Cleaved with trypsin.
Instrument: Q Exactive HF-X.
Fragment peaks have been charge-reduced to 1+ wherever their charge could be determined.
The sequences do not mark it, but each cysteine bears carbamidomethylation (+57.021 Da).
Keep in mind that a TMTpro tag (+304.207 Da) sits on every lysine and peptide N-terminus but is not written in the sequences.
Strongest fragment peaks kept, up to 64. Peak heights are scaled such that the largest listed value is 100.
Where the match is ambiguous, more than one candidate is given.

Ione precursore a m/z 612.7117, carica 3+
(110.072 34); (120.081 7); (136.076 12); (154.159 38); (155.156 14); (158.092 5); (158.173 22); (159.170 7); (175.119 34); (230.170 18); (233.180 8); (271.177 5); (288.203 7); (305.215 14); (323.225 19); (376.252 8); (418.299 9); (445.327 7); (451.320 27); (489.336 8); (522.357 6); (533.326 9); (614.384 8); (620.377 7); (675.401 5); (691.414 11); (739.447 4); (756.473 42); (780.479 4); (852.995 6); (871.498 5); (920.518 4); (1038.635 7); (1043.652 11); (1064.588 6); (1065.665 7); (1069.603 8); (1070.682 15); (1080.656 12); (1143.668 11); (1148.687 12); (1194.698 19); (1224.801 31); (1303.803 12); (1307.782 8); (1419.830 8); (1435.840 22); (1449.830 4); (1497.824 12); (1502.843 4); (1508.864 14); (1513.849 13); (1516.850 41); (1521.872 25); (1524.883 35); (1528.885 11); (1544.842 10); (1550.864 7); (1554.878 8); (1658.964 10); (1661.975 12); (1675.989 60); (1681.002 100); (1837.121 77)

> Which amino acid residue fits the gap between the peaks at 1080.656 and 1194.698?
Observed 114.042, residue mass 114.043, matched to asparagine (N).

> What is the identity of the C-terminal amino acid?
The residue is arginine (R).

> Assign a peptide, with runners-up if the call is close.
  LDKDNLQILR, probability 99%

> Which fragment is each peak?
158.09 y1-NH3 | 175.12 y1 | 271.18 y2-NH3 | 288.20 y2 | 305.22 cleaved tag | 418.30 b1 | 533.33 b2 | 739.45 y6-NH3 | 756.47 y6 | 871.50 y7 | 1080.66 b4 | 1194.70 b5 | 1303.80 y8 | 1307.78 b6 | 1435.84 b7

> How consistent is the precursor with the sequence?
Error +0.4 ppm vs. calculated m/z 612.7115.